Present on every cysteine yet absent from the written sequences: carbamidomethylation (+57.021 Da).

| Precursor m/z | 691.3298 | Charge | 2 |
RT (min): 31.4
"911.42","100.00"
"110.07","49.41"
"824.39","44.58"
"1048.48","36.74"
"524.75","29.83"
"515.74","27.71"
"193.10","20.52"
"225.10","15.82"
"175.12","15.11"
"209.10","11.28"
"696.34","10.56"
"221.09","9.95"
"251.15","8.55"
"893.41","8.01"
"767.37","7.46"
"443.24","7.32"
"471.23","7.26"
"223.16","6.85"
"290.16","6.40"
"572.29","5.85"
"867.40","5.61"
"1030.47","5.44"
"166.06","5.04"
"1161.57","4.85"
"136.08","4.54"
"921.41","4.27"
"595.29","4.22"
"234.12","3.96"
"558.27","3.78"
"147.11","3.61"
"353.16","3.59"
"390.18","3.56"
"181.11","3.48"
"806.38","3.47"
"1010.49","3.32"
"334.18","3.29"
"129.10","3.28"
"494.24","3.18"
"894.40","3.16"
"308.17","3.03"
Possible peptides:
* GYIHSGATTSTMR 99%
PTMs: none
Error: -0.4 ppm
Assignments: 911.42 y9, 110.07 Imm-H, 824.39 y8, 1048.48 y10, 524.75 y10^2, 515.74 y10-H2O^2, 193.10 a2, 225.10 internal HS, 175.12 y1, 696.34 y6, 221.09 b2, 251.15 internal IH, 893.41 y9-H2O, 767.37 y7, 443.24 a4, 471.23 b4, 223.16 internal IH-CO, 572.29 y11-H2O^2, 1030.47 y10-H2O, 1161.57 y11, 136.08 Imm-Y, 595.29 y5, 558.27 b5, 353.16 internal HSGA, 390.18 y3-NH3, 806.38 y8-H2O, 334.18 b3, 494.24 y4, 894.40 y9-NH3

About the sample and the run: Biological source: Homo sapiens. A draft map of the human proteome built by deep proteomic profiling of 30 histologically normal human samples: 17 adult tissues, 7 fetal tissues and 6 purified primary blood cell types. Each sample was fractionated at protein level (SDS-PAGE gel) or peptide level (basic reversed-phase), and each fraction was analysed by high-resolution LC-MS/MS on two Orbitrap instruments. Conditions of this sample: clinical group: histologically normal; time: adult; material: urinary bladder; extract: basic reversed-phase peptide fractionation; method: basic reversed-phase fractionation, LTQ Orbitrap Elite; fraction: 01. MS/MS fragmentation: HCD.